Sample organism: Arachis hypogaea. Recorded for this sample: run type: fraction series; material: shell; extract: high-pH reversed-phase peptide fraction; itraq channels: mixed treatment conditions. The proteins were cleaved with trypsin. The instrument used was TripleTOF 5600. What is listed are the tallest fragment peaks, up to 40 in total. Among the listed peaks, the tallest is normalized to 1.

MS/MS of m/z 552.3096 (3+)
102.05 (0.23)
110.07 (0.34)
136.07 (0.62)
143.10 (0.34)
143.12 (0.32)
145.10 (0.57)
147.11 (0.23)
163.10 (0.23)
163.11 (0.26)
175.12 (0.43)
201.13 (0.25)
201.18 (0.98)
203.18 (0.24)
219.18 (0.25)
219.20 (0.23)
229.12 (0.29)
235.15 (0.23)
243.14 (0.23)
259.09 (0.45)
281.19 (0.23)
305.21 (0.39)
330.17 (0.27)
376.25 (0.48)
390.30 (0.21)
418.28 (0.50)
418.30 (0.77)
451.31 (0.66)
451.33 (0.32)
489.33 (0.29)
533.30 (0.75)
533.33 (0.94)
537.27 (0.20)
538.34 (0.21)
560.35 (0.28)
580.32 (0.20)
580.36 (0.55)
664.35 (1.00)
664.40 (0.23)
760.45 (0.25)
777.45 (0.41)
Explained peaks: 102.05 [Imm-E], 175.12 [y(1)], 305.21 [intact tag], 376.25 [b(1)], 489.33 [b(2)], 537.27 [y(4)], 560.35 [b(3)], 760.45 [b(5)]
Call: (+304.21)-ALAAEVTSAFSQR
Confidence: 90%
Modified residues: an iTRAQ 8-plex tag on the N-terminus
Theoretical neutral mass: 1653.8993 Da
Precursor mass error: +4.6 ppm
Bond coverage: 6 of 12
Residues whose order the peaks leave open: A4-E5, V6-A9, F10-Q12